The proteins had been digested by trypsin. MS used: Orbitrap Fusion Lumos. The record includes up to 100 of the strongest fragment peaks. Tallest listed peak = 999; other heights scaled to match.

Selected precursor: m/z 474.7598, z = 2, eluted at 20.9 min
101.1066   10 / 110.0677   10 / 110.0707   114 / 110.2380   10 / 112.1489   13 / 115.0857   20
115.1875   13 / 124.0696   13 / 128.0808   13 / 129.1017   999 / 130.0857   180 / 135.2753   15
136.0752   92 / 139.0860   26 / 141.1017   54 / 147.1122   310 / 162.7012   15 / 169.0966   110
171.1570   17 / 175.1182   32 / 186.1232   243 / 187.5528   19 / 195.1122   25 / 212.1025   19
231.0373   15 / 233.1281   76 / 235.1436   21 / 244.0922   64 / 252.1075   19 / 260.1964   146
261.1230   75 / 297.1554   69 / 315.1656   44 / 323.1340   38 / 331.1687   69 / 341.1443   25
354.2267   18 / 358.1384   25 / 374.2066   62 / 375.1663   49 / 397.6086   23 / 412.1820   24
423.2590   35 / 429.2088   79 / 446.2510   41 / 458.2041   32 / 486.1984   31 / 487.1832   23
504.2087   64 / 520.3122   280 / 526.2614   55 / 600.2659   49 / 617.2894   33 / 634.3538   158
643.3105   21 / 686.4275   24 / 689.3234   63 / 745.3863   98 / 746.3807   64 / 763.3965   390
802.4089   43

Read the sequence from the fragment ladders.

The precursor ion (m/z 474.7598, charge 2+) has a neutral mass of 947.505 Da.

y series read C-terminus first; origin at water plus a proton (19.018):
y1 147.1122: +128.0944 = K
y2 260.1964: +113.0842 = L/I
y3 423.2590: +163.0626 = Y
y4 520.3122: +97.0532 = P
y5 634.3538: +114.0416 = N
y6 763.3965: +129.0427 = E
From the last y ion to the intact peptide (MH+): 185.12 = perhaps G + K (order unknown)

The b series goes from the N-terminus, and its starting value is a proton (1.007):
b2 186.1232: +185.1159 = perhaps G + K (order unknown)
b3 315.1656: +129.0424 = E
b4 429.2088: +114.0432 = N
b5 526.2614: +97.0526 = P
b6 689.3234: +163.0620 = Y
b7 802.4089: +113.0855 = L/I
From the last b ion up to MH+ less water: 128.09 = K

Putting the steps together: {185.1159}ENPYLK. This is not a full sequence. Read L as L or I.

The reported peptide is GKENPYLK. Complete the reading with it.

185.1159: GK, 185.116 by calculation
The peptide's calculated mass is 947.508 Da.

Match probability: 0.99
Interpreted peaks: y(1) +K (147.1122); y(2) +L (260.1964); y(3) +Y (423.2590); y(4) +P (520.3122); y(5) +N (634.3538); y(6) +E (763.3965); y(7)++ +K (446.2510); b(2) +GK (186.1232); b(3) +E (315.1656); b(4) +N (429.2088); b(5) +P (526.2614); b(6) +Y (689.3234); b(7) +L (802.4089); y(1)-H2O (129.1017); y(1)-NH3 (130.0857); y(6)-H2O (745.3863); b(2)-NH3 (169.0966); b(3)-H2O (297.1554); b(4)-NH3 (412.1820); internal NP (212.1025); internal PY-CO (233.1281); internal EN (244.0922); internal PY (261.1230); internal ENP-H2O (323.1340); internal ENP (341.1443); internal PYL (374.2066); internal NPY (375.1663); internal ENPY (504.2087); immonium K (101.1066); immonium Y (136.0752)